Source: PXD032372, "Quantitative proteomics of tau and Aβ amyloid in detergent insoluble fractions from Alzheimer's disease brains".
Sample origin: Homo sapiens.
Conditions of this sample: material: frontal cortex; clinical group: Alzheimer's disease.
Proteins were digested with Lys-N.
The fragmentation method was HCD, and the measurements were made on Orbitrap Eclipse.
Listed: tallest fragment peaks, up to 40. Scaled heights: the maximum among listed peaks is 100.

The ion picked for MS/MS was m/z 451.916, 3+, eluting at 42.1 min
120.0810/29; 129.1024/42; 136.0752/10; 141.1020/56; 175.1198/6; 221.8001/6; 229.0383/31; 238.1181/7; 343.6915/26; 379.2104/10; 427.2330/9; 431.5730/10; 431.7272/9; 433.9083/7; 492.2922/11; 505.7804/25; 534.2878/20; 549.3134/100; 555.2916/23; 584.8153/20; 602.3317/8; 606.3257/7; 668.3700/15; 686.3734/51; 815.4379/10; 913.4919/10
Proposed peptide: (+57.02)-KTGPNLHGLFGR
How sure: 70%
Other contenders: K(+57.02)TGPNLHGLFGR [15%]
Marked peaks for the leading candidate: 549.3134 [y5], 686.3734 [y6], 120.0810 [Imm-F], 343.6915 [y6(2+)], 505.7804 [y9(2+)], 555.2916 [b5], 584.8153 [y11(2+)], 534.2878 [y10(2+)], 668.3700 [b6], 492.2922 [y4], 913.4919 [y8], 379.2104 [y3], 431.7272 [b8(2+)], 175.1198 [y1]